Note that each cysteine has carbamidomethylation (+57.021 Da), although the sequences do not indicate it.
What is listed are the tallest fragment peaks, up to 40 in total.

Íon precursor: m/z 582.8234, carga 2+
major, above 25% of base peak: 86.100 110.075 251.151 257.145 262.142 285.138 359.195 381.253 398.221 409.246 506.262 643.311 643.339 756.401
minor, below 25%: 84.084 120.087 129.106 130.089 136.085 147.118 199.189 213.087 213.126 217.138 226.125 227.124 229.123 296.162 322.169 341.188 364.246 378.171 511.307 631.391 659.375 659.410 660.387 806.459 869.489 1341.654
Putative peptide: (pyro)-QALLIHFPDK 99%
Modified residues: cyclisation to pyroglutamate on the N-terminus; Chemical formula: C56H85N13O14; Precursor error: -1.4 ppm; Cleavages seen: 6 of 9; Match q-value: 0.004; Protein's organism: Schistosoma haematobium; Neutral mass: 1163.632 Da; Order taken from the database: Q1-L3, D9-K10
Explained peaks:
y3+	359.195
y4+	506.262
b4+	409.246
a4+	381.253
y6+	756.401
y5+	643.311
int. IHF	398.221
y2+	262.142
y3-H2O+	341.188
b3+	296.162
y7+	869.489
int. LIHF	511.307
b7+	806.459
y5++	322.169

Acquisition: Sample: Schistosoma haematobium. Conditions of this sample: run type: fraction series; strain: Egyptian strain; extract: OFFGEL fraction, trypsin digest; fraction: 7. Digestion enzyme: trypsin. Data acquired on TripleTOF 5600.